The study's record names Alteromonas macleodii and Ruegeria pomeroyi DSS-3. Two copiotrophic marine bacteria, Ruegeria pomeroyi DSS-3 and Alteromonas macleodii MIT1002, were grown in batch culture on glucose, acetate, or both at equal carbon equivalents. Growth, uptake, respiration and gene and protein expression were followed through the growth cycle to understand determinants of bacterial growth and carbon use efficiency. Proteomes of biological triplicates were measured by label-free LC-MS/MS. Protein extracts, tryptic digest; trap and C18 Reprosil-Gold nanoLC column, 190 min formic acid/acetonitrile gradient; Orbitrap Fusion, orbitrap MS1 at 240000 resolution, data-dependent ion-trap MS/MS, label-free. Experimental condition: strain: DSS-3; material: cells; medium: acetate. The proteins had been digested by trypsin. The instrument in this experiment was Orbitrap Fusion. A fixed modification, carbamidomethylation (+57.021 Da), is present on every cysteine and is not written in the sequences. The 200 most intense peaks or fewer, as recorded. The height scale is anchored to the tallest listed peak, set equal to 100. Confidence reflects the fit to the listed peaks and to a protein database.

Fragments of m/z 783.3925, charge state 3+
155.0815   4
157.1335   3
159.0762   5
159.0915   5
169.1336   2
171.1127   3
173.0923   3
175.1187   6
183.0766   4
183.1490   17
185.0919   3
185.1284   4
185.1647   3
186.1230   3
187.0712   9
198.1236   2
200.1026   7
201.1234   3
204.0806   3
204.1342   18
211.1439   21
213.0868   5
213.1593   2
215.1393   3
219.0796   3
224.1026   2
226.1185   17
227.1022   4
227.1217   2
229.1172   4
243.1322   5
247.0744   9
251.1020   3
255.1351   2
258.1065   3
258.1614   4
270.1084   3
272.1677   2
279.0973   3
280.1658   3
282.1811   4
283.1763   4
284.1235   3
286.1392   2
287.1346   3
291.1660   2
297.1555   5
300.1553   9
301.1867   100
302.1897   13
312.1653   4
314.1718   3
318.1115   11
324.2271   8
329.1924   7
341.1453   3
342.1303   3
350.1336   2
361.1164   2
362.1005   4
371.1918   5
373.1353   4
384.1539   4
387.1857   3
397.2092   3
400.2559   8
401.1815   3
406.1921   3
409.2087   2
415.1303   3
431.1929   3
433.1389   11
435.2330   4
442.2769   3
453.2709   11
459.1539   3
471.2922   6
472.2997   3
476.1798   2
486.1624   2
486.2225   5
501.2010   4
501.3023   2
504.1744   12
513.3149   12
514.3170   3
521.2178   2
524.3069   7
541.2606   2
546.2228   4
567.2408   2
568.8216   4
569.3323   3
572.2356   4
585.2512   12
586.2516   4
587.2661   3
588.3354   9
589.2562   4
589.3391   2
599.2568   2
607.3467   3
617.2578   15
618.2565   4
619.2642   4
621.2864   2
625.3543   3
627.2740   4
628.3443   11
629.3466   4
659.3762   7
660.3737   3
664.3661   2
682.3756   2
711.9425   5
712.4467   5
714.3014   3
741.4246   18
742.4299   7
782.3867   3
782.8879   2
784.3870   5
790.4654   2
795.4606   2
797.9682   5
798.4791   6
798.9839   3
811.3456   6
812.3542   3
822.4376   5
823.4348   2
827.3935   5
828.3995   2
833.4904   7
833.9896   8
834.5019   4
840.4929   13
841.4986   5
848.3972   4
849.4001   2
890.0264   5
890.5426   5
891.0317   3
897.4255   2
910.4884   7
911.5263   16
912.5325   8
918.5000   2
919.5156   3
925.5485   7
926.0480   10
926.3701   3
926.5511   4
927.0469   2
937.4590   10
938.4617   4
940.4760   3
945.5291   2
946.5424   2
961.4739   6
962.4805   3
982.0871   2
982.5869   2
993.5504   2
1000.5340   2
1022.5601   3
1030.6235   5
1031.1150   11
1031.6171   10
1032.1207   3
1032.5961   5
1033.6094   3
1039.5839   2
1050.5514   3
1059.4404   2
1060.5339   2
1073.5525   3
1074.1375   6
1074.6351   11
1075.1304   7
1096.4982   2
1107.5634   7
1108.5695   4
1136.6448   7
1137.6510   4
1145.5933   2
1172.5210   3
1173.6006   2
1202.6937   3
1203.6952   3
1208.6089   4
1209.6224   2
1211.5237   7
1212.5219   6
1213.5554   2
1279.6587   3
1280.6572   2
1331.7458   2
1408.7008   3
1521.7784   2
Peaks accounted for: [(159.08, "a2"), (186.12, "y2-H2O"), (187.07, "b2"), (204.13, "y2"), (282.18, "int. ALP"), (283.18, "y3-H2O"), (286.14, "int. GLD"), (300.16, "int. DAL"), (301.19, "y3"), (302.19, "y3 iso1"), (314.17, "int. IEA"), (318.11, "b3"), (324.23, "int. LPI"), (350.13, "int. DYA"), (362.10, "int. DMD"), (387.19, "int. TGLD"), (397.21, "int. DALP"), (400.26, "y4"), (415.13, "b4-H2O"), (431.19, "int. MDAL"), (433.14, "b4"), (453.27, "int. PIIE"), (476.18, "a5"), (486.16, "b5-H2O"), (501.30, "y5"), (504.17, "b5"), (524.31, "int. PIIEA"), (588.34, "y6"), (589.34, "y6 iso1"), (599.26, "b6-H2O"), (617.26, "b6"), (618.26, "b6 iso1"), (625.35, "int. PIIEAT"), (659.38, "y7"), (660.37, "y7 iso1"), (714.30, "b7"), (822.44, "y8"), (823.43, "y8 iso1"), (827.39, "b8"), (828.40, "b8 iso1"), (937.46, "y9"), (938.46, "y9 iso1"), (940.48, "b9"), (1050.55, "y10"), (1107.56, "y11"), (1108.57, "y11 iso1"), (1208.61, "y12"), (1209.62, "y12 iso1"), (1279.66, "y13"), (1280.66, "y13 iso1"), (1408.70, "y14"), (1521.78, "y15")]
Proposed sequence: ADMDALPIIEATGLDYASTVPGK
Reliability: confident
Mods: none | Calculated mass: 2347.1617 Da | Mass error: -2.6 ppm | Intensity explained: 35% | Backbone bonds with an ion: 20 of 22 | Protein: Amidohydrolase family protein (SPO2811, Q5LPN7) | Location: 78-100 | Precursor neutral mass: 2347.156 Da
Likely interfering peptide: WVDPEPDGSLDPQAVLDAIGPR (3+, m/z 783.06): y1 175.12, y3 329.19, b3 401.18, y4 442.28, y5 513.31, b5 627.27, y6 628.34, y7 741.42, y8 840.49, y9 911.53, y10 1039.58, b10 1096.50, y11 1136.64, b11 1211.52